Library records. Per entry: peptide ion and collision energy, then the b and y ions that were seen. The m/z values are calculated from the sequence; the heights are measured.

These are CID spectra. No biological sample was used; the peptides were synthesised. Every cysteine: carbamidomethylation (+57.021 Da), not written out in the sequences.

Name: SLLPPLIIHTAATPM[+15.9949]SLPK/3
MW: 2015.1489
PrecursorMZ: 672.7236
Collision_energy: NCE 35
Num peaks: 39
201.123 367 b2+
244.166 32 y2+
296.162 19 y5++
314.207 999 b3+
344.689 17 y6++
357.250 3 y3+
395.212 26 y7++
411.260 62 b4+
444.282 2 y4+
466.250 4 y9++
492.816 1 b9++
508.313 64 b5+
516.773 15 y10++
543.340 5 b10++
578.858 141 b11++
585.303 95 y11++
591.317 12 y5+
621.397 75 b6+
641.845 254 y12++
664.900 25 b13++
688.370 174 y6+
698.387 291 y13++
734.481 110 b7+
754.929 18 y14++
789.417 81 y7+
830.461 13 b16++
847.565 14 b8+
860.455 142 y8+
931.492 30 y9+
935.529 39 b18++
965.066 1 y18++
984.624 4 b9+
1032.539 26 y10+
1156.709 5 b11+
1169.598 1 y11+
1227.746 7 b12+
1282.682 8 y12+
1328.794 1 b13+
1572.882 3 b15+

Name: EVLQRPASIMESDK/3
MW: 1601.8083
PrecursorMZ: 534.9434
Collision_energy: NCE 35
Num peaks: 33
175.090 3 y3++
229.118 22 b2+
239.611 1 y4++
262.140 6 y2+
305.131 110 y5++
313.685 5 b5++
342.202 10 b3+
349.172 30 y3+
361.673 47 y6++
362.211 16 b6++
405.189 52 y7++
441.246 2 b8++
470.261 6 b4+
478.214 117 y4+
489.234 124 y9++
497.788 14 b9++
563.308 3 b10++
567.285 999 y10++
609.255 369 y5+
626.362 8 b5+
631.314 608 y11++
687.856 355 y12++
722.339 68 y6+
723.415 28 b6+
728.859 2 b13++
737.390 3 y13++
794.452 3 b7+
809.371 89 y7+
880.408 12 y8+
881.484 5 b8+
977.461 79 y9+
994.568 1 b9+
1125.609 1 b10+

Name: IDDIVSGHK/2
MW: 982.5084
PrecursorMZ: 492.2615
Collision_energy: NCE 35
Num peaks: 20
147.113 15 y1+
229.118 259 b2+
264.150 10 y5++
284.172 26 y2+
320.692 22 y6++
341.193 86 y3+
344.145 511 b3+
378.206 695 y7++
419.209 3 b8++
428.225 567 y4+
435.719 425 y8++
457.229 176 b4+
527.294 999 y5+
556.298 80 b5+
640.378 315 y6+
643.330 19 b6+
700.351 7 b7+
755.405 944 y7+
837.410 124 b8+
870.432 436 y8+

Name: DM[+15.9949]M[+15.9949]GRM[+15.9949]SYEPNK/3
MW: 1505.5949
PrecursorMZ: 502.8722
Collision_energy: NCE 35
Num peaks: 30
147.113 6 y1+
244.129 6 y4++
261.156 14 y2+
263.070 118 b2+
312.117 52 b5++
325.661 9 y5++
358.208 195 y3+
369.177 9 y6++
385.635 66 b6++
410.105 51 b3+
429.151 50 b7++
442.695 141 y7++
467.126 78 b4+
487.251 246 y4+
510.683 33 b8++
520.745 52 y8++
549.256 531 y9++
575.204 122 b9++
622.774 999 y10++
623.228 999 b5+
623.730 116 b10++
650.314 100 y5+
696.291 14 y11++
737.346 73 y6+
770.263 9 b6+
857.295 12 b7+
884.382 32 y7+
1020.358 9 b8+
1040.483 1 y8+
1149.401 14 b9+

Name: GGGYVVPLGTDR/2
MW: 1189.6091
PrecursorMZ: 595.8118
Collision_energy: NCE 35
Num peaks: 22
175.119 3 y1+
290.146 18 y2+
329.680 13 y6++
335.135 85 b4+
379.214 5 y7++
391.194 7 y3+
434.203 313 b5+
448.215 48 y4+
510.280 18 y9++
533.272 746 b6+
538.790 30 y10++
561.299 21 y5+
567.301 332 y11++
630.325 4 b7+
658.352 999 y6+
743.409 40 b8+
757.420 479 y7+
800.430 11 b9+
856.489 204 y8+
901.478 18 b10+
1016.505 3 b11+
1019.552 1 y9+